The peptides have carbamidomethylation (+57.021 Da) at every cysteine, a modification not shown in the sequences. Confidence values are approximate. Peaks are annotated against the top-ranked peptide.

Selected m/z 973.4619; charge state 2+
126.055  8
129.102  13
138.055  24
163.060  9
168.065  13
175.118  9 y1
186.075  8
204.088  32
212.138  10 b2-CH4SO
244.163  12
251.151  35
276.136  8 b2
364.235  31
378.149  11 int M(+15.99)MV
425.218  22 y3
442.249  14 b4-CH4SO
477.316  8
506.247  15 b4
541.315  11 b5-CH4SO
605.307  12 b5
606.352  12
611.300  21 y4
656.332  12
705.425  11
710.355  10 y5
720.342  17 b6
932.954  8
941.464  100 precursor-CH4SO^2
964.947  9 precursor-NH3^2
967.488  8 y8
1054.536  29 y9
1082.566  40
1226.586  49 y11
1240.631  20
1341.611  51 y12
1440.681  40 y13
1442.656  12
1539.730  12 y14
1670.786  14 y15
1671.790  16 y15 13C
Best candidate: KM(+15.99)MVVDGDSGSIVWSYR - 98%
PTMs: oxidation on M2; Calculated monoisotopic mass: 1944.9074 Da; Precursor mass error: +1.0 ppm; Explained intensity: 61%; Source protein: Protein FAM234B (FAM234B, A2RU67); Protein's organism: Homo sapiens; Neutral mass: 1944.909 Da; Order taken from the database: K1-M2, G7-D8, G10-I12, S15-Y16

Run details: The sample material stems from Homo sapiens. Proteins were digested with trypsin. Fragmentation mode: HCD.